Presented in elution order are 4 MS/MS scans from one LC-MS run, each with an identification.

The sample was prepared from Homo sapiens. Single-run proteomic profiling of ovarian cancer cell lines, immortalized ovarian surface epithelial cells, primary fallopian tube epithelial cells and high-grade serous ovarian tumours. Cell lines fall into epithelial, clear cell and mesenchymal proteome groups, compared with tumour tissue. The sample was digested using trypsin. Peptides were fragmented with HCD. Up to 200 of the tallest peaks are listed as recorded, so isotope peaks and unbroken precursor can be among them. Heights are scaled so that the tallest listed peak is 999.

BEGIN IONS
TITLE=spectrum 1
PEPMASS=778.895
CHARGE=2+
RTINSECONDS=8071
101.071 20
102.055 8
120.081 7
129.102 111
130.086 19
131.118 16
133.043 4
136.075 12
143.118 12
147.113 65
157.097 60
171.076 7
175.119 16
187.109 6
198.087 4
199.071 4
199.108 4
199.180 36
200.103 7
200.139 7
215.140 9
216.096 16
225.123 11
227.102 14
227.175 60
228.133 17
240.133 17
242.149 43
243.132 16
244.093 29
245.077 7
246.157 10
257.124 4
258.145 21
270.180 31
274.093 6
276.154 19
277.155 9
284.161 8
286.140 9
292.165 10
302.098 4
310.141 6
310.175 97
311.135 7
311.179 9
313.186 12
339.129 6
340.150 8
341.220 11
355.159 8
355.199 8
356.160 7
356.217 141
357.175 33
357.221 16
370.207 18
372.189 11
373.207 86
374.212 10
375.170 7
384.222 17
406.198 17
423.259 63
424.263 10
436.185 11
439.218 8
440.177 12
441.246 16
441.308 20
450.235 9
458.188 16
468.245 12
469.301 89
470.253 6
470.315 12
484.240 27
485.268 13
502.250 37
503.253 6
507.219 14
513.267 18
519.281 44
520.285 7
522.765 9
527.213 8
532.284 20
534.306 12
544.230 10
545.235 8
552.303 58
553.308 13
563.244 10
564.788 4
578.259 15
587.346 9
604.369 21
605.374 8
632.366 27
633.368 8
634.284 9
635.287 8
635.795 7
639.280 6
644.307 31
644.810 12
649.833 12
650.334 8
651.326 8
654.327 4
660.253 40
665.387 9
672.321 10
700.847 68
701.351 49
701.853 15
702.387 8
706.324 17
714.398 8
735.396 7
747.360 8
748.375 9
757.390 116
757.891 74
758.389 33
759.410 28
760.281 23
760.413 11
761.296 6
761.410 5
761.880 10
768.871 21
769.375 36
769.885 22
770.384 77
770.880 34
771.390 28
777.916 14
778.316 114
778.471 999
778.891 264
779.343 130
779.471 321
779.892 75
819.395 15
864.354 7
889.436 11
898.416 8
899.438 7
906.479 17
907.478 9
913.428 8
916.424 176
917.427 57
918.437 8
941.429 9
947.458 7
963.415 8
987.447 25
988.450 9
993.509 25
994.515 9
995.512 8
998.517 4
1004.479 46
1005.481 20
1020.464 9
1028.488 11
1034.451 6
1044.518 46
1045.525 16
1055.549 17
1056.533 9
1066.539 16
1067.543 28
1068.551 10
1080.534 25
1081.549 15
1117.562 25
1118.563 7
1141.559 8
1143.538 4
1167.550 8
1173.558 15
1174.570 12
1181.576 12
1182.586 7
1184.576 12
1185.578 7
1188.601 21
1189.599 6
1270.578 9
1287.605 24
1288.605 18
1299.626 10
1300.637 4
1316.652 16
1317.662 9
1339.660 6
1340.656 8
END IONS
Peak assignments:
mz,ion
147.113,y1
276.154,y2
373.207,y3
502.250,y4
916.424,y8
1044.518,y9
522.765,y9 2+
1173.558,y10
1287.605,y11
644.307,y11 2+
700.847,y12 2+
157.097,b1
270.180,b2
384.222,b3
513.267,b4
1184.576,b10
130.086,y1-NH3
258.145,y2-H2O
355.199,y3-H2O
484.240,y4-H2O
898.416,y8-H2O
1270.578,y11-NH3
1167.550,b10-NH3
129.102,a1
485.268,a4
770.384,precursor-NH3 2+
778.891,precursor 2+
357.175,internal LNE
372.189,internal NEK
102.055,imm. E
374.212,y3 iso1
503.253,y4 iso1
644.810,y11 2+ iso1
701.351,y12 2+ iso1
701.853,y12 2+ iso2
770.880,precursor-NH3 2+ iso1
917.427,y8 iso1
918.437,y8 iso2
1045.525,y9 iso1
1174.570,y10 iso1
1185.578,b10 iso1
1288.605,y11 iso1
Match: (+43.01)-ILNEKPTTDEPEK
Confidence: 0.99
Other possibilities: n/a
Residues the ladder does not order: P6-D9
Probable co-eluting peptide: GLDEGVSC(+57.02)TSIYEK (2+, m/z 779.36): b3 286.140, y3 439.218, y4 552.303, y8 987.447, y10 1143.538

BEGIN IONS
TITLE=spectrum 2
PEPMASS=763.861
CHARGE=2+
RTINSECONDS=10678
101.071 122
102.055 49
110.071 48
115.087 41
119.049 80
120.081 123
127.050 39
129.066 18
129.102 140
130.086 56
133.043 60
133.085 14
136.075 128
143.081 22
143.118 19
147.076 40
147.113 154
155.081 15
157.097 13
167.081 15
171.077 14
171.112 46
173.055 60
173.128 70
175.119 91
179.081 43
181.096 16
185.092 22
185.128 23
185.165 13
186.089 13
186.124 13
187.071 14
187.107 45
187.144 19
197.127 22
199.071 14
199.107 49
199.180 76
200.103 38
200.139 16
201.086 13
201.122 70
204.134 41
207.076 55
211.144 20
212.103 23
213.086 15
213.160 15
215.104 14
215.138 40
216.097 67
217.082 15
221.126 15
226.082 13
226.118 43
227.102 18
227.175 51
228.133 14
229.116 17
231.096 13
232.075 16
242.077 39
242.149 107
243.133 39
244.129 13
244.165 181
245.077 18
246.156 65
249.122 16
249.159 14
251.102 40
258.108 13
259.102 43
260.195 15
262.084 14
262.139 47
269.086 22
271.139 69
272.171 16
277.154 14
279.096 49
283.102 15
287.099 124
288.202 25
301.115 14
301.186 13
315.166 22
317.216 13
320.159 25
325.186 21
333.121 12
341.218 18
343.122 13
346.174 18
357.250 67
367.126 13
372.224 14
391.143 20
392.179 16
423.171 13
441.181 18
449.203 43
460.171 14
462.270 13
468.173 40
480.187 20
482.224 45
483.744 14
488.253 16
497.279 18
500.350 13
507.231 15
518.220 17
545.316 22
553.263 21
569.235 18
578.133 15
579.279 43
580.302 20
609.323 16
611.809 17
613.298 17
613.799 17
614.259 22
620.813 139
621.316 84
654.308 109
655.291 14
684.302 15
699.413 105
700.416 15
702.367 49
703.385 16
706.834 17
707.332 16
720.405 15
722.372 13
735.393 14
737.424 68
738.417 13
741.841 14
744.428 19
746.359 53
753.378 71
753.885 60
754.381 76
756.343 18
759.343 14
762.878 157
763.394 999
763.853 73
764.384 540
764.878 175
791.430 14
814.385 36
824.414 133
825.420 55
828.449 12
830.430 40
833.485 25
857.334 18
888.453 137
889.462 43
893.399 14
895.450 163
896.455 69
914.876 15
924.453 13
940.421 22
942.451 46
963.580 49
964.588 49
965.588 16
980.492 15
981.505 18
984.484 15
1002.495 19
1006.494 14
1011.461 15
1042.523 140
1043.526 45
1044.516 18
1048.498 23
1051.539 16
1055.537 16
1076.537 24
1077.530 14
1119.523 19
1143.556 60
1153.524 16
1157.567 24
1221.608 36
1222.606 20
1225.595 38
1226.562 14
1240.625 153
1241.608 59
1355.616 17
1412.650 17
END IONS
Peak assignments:
mz,ion
147.113,y1
262.139,y2
482.224,y4
553.263,y5
654.308,y6
753.378,y7
824.414,y8
895.450,y9
1042.523,y10
1143.556,y11
1240.625,y12
620.813,y12 2+
173.055,b2
287.099,b3
129.102,y1-H2O
130.086,y1-NH3
244.129,y2-H2O
611.809,y12-H2O 2+
269.086,b3-H2O
367.126,b4-NH3
468.173,b5-NH3
614.259,b6-H2O
259.102,a3
763.853,precursor 2+
242.149,internal AAV
320.159,internal TFA
346.174,internal PTF
488.253,internal PTFAA
120.081,imm. F
136.075,imm. Y
621.316,y12 2+ iso1
825.420,y8 iso1
896.455,y9 iso1
1043.526,y10 iso1
Match: N(+0.98)GNPTFAAVTAGYDK
Confidence: 0.95
Other possibilities: n/a
Residues the ladder does not order: N1-G2, G12-Y13

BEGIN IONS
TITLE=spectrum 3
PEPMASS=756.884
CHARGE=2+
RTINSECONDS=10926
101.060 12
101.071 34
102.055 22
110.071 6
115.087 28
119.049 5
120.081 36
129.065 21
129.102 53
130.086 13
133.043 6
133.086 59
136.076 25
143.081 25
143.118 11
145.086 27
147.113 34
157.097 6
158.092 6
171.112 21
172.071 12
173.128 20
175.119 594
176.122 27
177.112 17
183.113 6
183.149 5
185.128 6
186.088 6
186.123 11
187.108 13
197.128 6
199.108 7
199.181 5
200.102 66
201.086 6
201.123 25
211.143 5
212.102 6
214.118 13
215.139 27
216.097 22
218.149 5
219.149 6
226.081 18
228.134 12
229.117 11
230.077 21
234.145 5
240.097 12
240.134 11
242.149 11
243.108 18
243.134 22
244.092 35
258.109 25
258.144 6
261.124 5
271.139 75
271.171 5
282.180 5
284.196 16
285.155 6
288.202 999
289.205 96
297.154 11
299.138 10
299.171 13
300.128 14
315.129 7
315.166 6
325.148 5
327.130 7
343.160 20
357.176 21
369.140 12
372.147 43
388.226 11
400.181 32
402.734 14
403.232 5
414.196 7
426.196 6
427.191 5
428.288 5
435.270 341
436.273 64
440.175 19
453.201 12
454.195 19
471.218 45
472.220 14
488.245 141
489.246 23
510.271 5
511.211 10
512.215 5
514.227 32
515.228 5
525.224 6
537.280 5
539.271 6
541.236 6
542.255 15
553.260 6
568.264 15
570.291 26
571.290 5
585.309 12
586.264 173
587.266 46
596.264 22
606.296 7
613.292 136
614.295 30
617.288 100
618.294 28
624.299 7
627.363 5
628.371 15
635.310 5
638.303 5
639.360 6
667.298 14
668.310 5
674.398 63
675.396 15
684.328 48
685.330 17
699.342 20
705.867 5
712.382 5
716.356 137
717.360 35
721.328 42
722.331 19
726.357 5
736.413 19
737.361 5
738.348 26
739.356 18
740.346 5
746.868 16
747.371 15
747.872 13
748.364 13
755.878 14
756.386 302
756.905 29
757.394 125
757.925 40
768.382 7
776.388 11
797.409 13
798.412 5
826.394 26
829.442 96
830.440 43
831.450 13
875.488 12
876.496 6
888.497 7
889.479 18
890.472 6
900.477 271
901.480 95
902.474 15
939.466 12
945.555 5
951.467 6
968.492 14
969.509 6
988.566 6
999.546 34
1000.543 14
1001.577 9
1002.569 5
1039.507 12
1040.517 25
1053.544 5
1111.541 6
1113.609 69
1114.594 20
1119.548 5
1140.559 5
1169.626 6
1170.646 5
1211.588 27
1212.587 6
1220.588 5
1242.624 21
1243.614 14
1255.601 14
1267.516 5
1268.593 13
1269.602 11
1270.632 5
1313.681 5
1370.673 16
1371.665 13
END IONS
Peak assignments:
mz,ion
175.119,y1
488.245,y4
617.288,y5
716.356,y6
829.442,y7
900.477,y8
999.546,y9
1242.624,y11
143.081,b1
200.102,b2
271.139,b3
400.181,b4
514.227,b5
613.292,b6
684.328,b7
797.409,b8
158.092,y1-NH3
471.218,y4-NH3
596.264,b6-NH3
667.298,b7-NH3
115.087,a1
101.071,internal GA-CO
129.065,internal GA
143.118,internal VA-CO
171.112,internal VA
185.128,internal AI
186.123,internal NV-CO
201.086,internal AE
201.123,internal VE-CO
214.118,internal NV
216.097,internal EN-CO
226.081,internal EN-H2O
229.117,internal VE
240.097,internal GAE-H2O
244.092,internal EN
258.109,internal GAE
284.196,internal VAI
285.155,internal NVA
315.129,internal AEN
325.148,internal ENV-H2O
343.160,internal ENV
372.147,internal GAEN
414.196,internal AENV
102.055,imm. E
176.122,y1 iso1
472.220,y4-NH3 iso1
489.246,y4 iso1
515.228,b5 iso1
614.295,b6 iso1
618.294,y5 iso1
685.330,b7 iso1
717.360,y6 iso1
798.412,b8 iso1
830.440,y7 iso1
831.450,y7 iso2
901.480,y8 iso1
1000.543,y9 iso1
Match: (+43.01)-VGAENVAIVEPSER
Confidence: 0.99
Other possibilities: n/a
Residues the ladder does not order: P11-E13

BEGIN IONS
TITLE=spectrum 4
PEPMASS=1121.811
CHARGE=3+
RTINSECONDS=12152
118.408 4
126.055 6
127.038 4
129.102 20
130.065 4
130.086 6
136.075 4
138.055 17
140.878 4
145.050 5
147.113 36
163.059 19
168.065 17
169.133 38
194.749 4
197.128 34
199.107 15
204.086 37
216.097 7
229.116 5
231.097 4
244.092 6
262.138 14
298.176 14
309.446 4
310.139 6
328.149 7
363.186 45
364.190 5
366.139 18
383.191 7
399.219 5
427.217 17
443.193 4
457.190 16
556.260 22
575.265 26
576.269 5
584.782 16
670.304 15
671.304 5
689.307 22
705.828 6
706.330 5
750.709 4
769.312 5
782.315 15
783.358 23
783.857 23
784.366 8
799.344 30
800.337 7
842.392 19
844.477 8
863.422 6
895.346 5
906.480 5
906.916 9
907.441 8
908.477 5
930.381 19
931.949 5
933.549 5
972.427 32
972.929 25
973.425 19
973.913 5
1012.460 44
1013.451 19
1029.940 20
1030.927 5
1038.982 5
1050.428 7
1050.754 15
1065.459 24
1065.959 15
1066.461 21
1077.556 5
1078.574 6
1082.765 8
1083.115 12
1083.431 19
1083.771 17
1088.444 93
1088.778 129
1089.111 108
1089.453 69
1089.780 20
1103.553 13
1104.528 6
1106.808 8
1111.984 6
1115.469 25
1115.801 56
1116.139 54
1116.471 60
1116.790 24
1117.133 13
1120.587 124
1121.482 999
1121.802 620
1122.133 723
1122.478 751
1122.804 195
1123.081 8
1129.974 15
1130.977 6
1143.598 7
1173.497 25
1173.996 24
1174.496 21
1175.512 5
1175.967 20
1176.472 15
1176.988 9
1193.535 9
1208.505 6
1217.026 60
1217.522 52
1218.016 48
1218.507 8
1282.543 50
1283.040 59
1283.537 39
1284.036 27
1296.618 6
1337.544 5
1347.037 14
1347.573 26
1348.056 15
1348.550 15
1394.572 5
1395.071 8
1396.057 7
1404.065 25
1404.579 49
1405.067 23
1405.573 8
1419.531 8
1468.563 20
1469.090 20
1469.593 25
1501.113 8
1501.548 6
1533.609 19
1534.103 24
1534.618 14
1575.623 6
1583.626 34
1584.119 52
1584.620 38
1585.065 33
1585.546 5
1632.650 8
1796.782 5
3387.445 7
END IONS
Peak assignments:
mz,ion
147.113,y1
262.138,y2
363.186,y3
575.265,y5
689.307,y6
1012.460,y9
584.782,y10 2+
1296.618,y11
705.828,y12 2+
842.392,y14 2+
906.916,y15 2+
972.427,y16 2+
1029.940,y17 2+
1065.459,y18 2+
1129.974,y19 2+
1173.497,y20 2+
1217.026,y21 2+
1282.543,y22 2+
1347.037,y23 2+
1404.065,y24 2+
1583.626,y27 2+
1088.444,y28 3+
197.128,b2
298.176,b3
427.217,b4
556.260,b5
670.304,b6
799.344,b7
930.381,b8
1419.531,b13
1175.967,b20 2+
1337.544,b23 2+
1394.572,b24 2+
129.102,y1-H2O
130.086,y1-NH3
231.097,y4-NH3 2+
800.337,y7-H2O
1208.505,y21-NH3 2+
782.315,b7-NH3
169.133,a2
399.219,a4
1115.469,precursor-H2O 3+
1115.801,precursor-NH3 3+
199.107,internal PT
216.097,internal EN-CO
244.092,internal EN
310.139,internal PTE-H2O
328.149,internal PTE
457.190,internal PTEE
364.190,y3 iso1
576.269,y5 iso1
671.304,b6 iso1
706.330,y12 2+ iso1
972.929,y16 2+ iso1
973.425,y16 2+ iso2
1065.959,y18 2+ iso1
1066.461,y18 2+ iso2
1088.778,y28 3+ iso1
1089.111,y28 3+ iso2
1089.453,y28 3+ iso3
1116.139,precursor-NH3 3+ iso1
1116.471,precursor-NH3 3+ iso2
1173.996,y20 2+ iso1
1174.496,y20 2+ iso2
1176.472,b20 2+ iso1
1217.522,y21 2+ iso1
1218.016,y21 2+ iso2
1283.040,y22 2+ iso1
1283.537,y22 2+ iso2
1284.036,y22 2+ iso3
1395.071,b24 2+ iso1
1404.579,y24 2+ iso1
1584.119,y27 2+ iso1
1584.620,y27 2+ iso2
Match: VPTEENEMSSEADMEC(+57.02)LNQRPPENPDTDK isolated at M+1
Confidence: 0.90
Other possibilities: n/a
Residues the ladder does not order: C16-L17, P21-E23, P25-D26